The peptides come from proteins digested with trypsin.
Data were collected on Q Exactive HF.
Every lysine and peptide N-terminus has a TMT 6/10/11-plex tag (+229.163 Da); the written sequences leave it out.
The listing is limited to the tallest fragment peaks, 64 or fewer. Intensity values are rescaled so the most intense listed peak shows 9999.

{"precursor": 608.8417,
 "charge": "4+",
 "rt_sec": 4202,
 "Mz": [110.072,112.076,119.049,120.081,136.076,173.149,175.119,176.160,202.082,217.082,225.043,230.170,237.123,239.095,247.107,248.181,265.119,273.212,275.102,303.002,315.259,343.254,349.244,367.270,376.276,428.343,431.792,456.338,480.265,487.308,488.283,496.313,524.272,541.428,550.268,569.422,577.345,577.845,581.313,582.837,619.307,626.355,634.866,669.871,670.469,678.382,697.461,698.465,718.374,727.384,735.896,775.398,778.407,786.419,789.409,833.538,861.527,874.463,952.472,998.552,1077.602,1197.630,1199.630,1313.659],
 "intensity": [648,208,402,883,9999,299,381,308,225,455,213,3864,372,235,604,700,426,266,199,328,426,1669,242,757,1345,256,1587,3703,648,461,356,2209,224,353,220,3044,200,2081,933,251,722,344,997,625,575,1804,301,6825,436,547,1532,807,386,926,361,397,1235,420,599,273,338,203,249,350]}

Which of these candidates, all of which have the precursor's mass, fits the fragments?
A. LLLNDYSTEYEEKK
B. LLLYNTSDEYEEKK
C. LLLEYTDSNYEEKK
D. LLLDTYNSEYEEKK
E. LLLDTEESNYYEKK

Choose C, LLLEYTDSNYEEKK.

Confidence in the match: confident
Peak assignments: immonium Y = 136.076; b4 = 698.465; whole tag = 230.170; b2 = 456.338; b3 = 569.422; y4 2+ = 496.313; y5 2+ = 577.845; y7 2+ = 678.382; b1 = 343.254; y3 2+ = 431.792; y8 2+ = 735.896; y1 = 376.276; b5 = 861.527; y6 2+ = 634.866; y9 2+ = 786.419; y2 2+ = 367.270; y7-NH3 2+ = 669.871; int. YT-H2O = 247.107; a4 = 670.469; y8-NH3 2+ = 727.384; y4-H2O 2+ = 487.308; int. TD = 217.082; a1 = 315.259; int. YT = 265.119; a5 = 833.538; int. YT-CO = 237.123; a3 = 541.428; y6-NH3 2+ = 626.355; b7 = 1077.602; a2 = 428.343; int. SN = 202.082